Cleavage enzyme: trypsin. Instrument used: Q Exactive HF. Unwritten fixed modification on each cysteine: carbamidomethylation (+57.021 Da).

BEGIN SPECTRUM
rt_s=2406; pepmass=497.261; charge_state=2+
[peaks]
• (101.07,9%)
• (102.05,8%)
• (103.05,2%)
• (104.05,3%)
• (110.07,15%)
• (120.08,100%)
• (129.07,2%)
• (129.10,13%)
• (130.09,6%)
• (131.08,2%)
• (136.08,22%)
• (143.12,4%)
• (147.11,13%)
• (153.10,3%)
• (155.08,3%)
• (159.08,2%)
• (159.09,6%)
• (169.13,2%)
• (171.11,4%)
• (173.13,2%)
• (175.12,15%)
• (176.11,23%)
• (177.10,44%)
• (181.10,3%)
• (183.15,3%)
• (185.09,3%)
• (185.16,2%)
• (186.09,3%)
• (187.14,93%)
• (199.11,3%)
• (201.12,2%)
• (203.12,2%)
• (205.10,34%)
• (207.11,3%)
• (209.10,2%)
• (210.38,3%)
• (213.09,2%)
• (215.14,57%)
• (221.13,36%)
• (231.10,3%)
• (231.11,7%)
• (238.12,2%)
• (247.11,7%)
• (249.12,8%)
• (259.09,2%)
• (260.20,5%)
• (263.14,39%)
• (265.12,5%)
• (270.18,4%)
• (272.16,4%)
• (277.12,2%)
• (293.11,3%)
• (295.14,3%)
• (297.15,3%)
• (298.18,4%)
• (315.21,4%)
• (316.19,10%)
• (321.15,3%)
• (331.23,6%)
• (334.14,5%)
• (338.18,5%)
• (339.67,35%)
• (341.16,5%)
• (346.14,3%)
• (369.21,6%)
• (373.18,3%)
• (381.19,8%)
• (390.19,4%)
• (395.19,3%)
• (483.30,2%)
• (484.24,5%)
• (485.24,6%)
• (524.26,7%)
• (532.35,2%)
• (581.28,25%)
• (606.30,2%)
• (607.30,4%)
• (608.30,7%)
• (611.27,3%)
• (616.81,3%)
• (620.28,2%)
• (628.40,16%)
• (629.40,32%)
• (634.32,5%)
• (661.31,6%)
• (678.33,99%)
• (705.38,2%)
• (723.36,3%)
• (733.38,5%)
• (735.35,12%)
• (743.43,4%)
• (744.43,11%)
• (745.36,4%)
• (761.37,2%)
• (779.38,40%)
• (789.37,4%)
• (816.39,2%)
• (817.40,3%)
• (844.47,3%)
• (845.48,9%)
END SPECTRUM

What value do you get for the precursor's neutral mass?
Applying (m/z − 1.00728) × 2 yields 992.507 Da.

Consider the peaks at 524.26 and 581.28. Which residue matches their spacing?
They sit 57.02 apart, and that matches glycine (G) (residue mass 57.02).

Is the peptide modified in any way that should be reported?
Negative.

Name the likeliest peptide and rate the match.
* TLTPGWYR: 99%

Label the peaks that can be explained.
136.08: immonium Y | 155.08: int(PG) | 159.09: immonium W | 171.11: int(TP-CO) | 175.12: y1 | 181.10: int(TP-H2O) | 187.14: a2 | 199.11: int(TP) | 215.14: b2 | 298.18: b3-H2O | 316.19: b3 | 321.15: y2-NH3 | 338.18: y2 | 339.67: y5²⁺ | 341.16: int(PGW) | 369.21: int(LTPG) | 381.19: y6-H2O²⁺ | 390.19: y6²⁺ | 524.26: y3 | 581.28: y4 | 661.31: y5-NH3 | 678.33: y5 | 761.37: y6-H2O | 779.38: y6

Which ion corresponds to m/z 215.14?
The ion at m/z 215.14 is b2, corresponding to the first 2 residues (TL), charge 1+.